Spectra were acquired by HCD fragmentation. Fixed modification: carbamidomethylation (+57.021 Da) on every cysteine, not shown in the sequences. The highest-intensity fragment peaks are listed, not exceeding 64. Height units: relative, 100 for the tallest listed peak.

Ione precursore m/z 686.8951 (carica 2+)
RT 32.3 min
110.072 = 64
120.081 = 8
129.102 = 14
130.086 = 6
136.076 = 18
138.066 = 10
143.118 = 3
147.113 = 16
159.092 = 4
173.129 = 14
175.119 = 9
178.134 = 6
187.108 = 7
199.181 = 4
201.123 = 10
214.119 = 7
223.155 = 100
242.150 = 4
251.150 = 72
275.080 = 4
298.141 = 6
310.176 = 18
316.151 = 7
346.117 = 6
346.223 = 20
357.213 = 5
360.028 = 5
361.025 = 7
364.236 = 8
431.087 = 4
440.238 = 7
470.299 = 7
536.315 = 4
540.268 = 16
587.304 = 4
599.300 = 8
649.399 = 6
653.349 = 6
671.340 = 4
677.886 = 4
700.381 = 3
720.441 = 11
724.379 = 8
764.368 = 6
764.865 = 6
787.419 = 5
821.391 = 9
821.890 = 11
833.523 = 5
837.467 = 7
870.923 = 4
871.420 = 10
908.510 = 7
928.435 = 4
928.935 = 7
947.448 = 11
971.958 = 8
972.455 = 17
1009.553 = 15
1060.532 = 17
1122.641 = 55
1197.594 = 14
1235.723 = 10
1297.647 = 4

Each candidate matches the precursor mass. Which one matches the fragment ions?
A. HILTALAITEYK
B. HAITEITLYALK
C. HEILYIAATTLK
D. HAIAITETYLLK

A; HILTALAITEYK.

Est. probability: 0.99
Fragment assignments: 223.155 is a2, 251.150 is b2, 110.072 is Imm-H, 1122.641 is y10, 346.223 is b3-18, 310.176 is y2, 136.076 is Imm-Y, 540.268 is y4, 147.113 is y1, 1009.553 is y9, 129.102 is y1-18, 720.441 is b7, 1235.723 is y11, 724.379 is y6, 364.236 is b3, 908.510 is y8, 837.467 is y7, 649.399 is b6, 130.086 is y1-17, 653.349 is y5, 833.523 is b8, 357.213 is internal TALA, 536.315 is b5, 677.886 is parent-18^2
Looks chimeric with: ISDVNCAVHLCSLFHQR (3+, m/z 686.00): 175.119 is y1, 201.123 is b2, 316.151 is b3, 440.238 is y3, 587.304 is y4, 787.419 is y6, 947.448 is y7, 1060.532 is y8, 1197.594 is y9